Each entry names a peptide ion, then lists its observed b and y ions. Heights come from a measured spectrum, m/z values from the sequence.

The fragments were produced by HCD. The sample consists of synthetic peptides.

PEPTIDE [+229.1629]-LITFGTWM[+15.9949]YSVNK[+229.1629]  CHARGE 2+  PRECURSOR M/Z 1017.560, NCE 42
343.254	100	b_1
376.276	24	y_1
456.338	44	b_2
490.319	26	y_2
557.386	27	b_3
589.387	11	y_3
676.419	13	y_4
704.454	9	b_4
761.476	12	b_5
839.482	7	y_5
862.524	12	b_6
1048.603	3	b_7

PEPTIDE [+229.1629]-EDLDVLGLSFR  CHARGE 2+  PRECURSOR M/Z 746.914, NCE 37
175.119	43	y_1
322.187	8	y_2
359.213	24	b_1
409.219	8	y_3
474.240	63	b_2
522.303	4	y_4
579.325	14	y_5
587.324	10	b_3
692.409	13	y_6
702.351	100	b_4
791.477	80	y_7
801.419	48	b_5
906.504	12	y_8
914.503	21	b_6
971.525	39	b_7
1019.588	36	y_9
1084.609	10	b_8
1134.615	17	y_10
1171.641	6	b_9
1318.709	6	b_10

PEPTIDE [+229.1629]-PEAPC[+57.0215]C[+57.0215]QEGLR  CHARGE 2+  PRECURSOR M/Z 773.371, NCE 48
175.119	70	y_1
288.203	5	y_2
327.223	3	b_1
345.224	40	y_3
456.266	100	b_2
474.267	8	y_4
527.303	79	b_3
602.326	6	y_5
624.355	6	b_4
762.356	5	y_6
784.386	13	b_5
944.417	3	b_6
1019.440	10	y_8
1090.477	10	y_9

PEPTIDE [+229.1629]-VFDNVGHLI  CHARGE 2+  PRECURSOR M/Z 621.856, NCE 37
245.186	5	y_2
329.239	11	b_1
382.245	6	y_3
439.266	3	y_4
476.307	6	b_2
499.766	27	b_7++
556.309	3	b_8++
591.334	24	b_3
705.377	39	b_4
804.445	24	b_5
861.467	100	b_6
998.526	2	b_7

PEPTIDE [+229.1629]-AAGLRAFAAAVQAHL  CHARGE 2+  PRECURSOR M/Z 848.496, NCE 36
269.161	70	y_2
301.207	12	b_1
340.198	14	y_3
372.244	2	b_2
429.266	2	b_3
468.257	3	y_4
494.301	3	b_8++
529.819	6	b_9++
542.350	2	b_4
565.338	27	b_10++
567.325	4	y_5
614.872	26	b_11++
638.362	1	y_6
678.901	100	b_12++
698.451	3	b_5
714.420	51	b_13++
782.949	14	b_14++
987.594	2	b_8
1058.631	4	b_9
1129.668	10	b_10
1228.736	13	b_11
1356.795	16	b_12
1395.786	2	y_14
1427.832	22	b_13

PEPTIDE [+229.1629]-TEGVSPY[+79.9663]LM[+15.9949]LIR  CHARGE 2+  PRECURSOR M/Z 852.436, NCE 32
175.119	78	y_1
288.203	17	y_2
331.218	41	b_1
401.287	18	y_3
460.260	63	b_2
517.282	32	b_3
616.350	98	b_4
703.382	100	b_5
1001.489	30	y_7
1043.465	12	b_7
1088.521	29	y_8
1156.549	13	b_8
1187.589	5	y_9
1244.611	16	y_10
1303.584	7	b_9
1416.668	7	b_10
1529.752	11	b_11

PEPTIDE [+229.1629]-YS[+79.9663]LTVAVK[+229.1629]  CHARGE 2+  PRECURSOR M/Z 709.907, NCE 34
376.276	100	y_1
393.234	61	b_1
475.344	44	y_2
546.381	72	y_3
560.232	10	b_2
645.450	36	y_4
673.316	2	b_3
746.497	39	y_5
859.581	29	y_6
944.469	5	b_6
1026.580	2	y_7
1043.538	2	b_7

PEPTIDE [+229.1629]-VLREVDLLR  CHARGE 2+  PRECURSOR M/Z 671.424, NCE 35
175.119	78	y_1
288.203	4	y_2
329.239	12	b_1
364.237	2	b_4++
401.287	100	y_3
442.323	5	b_2
450.767	1	y_7++
471.285	33	b_6++
507.309	2	y_8++
516.314	2	y_4
527.827	10	b_7++
584.369	13	b_8++
598.424	5	b_3
615.382	7	y_5
727.466	5	b_4
744.425	9	y_6
826.535	3	b_5
900.526	3	y_7
941.562	95	b_6
1013.610	2	y_8
1054.646	15	b_7
1167.730	30	b_8